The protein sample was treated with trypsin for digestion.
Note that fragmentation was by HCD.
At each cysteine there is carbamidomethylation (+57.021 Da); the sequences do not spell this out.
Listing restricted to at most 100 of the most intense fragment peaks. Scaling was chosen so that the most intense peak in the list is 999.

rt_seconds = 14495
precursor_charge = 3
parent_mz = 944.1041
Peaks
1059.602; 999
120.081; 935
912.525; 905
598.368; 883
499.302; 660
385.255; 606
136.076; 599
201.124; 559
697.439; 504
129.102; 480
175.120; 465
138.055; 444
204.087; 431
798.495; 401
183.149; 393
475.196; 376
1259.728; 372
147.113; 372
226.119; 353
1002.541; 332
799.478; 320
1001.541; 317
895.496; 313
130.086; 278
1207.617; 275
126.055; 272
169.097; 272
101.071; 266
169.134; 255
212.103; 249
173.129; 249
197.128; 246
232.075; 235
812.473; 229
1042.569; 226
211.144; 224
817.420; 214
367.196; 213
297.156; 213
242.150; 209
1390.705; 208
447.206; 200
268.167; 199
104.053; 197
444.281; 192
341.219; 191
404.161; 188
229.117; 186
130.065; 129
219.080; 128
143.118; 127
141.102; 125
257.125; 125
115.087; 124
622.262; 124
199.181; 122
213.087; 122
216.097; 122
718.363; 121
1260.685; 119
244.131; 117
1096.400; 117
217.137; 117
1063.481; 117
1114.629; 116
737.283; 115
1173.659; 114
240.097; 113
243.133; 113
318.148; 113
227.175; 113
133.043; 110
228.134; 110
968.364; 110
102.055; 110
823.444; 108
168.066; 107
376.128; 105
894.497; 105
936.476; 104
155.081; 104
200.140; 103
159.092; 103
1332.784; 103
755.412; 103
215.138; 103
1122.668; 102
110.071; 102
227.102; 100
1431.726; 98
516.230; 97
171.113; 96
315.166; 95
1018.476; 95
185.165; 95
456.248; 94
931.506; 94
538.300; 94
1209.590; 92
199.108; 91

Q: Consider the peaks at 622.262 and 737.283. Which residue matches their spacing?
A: Subtraction gives 115.021, which matches the residue mass of aspartate (D) (115.027).

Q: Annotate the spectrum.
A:
mz,ion
175.120,y1
385.255,y3
499.302,y4
598.368,y5
697.439,y6
798.495,y7
912.525,y8
1059.602,y9
1259.728,y11
232.075,b2
376.128,b4
475.196,b5
622.262,b6
737.283,b7
968.364,b9
1096.400,b10
895.496,y8-NH3
1042.569,y9-NH3
447.206,a5
226.119,internal-SGV-H2O
244.131,internal-SGV
297.156,internal-NTV-H2O
315.166,internal-NTV
404.161,internal-CSGV
101.071,imm(Q)
102.055,imm(E)
104.053,imm(M)
120.081,imm(F)
133.043,imm(C(cam))

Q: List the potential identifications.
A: ACSGVFDCAQQESMSLFNTVVNPIR (confident)

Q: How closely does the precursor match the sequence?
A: From the calculated m/z, 944.1034, an error of +0.7 ppm follows.

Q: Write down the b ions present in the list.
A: b2, b4, b5, b6, b7, b9 and b10.